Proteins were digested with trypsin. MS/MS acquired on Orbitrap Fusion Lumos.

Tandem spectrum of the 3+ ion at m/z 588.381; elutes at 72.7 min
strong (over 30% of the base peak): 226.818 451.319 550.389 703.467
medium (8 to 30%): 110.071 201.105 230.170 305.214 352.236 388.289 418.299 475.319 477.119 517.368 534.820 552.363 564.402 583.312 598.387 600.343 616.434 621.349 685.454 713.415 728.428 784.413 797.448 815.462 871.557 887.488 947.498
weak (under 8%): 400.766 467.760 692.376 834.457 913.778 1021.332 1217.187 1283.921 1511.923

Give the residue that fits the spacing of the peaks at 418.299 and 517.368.
The two peaks differ by 99.069; this matches valine (V), residue mass 99.068.

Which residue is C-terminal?
It is lysine (K).

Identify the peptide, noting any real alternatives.
(+304.21)-IVVSPAAGTIVK(+304.21) [99%]

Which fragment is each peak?
451.32 → y1
550.39 → y2
703.47 → b4
616.43 → b3
418.30 → b1
517.37 → b2
305.21 → cleaved tag
685.45 → b4-H2O
871.56 → b6

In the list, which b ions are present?
b1, b2, b3, b4 and b6.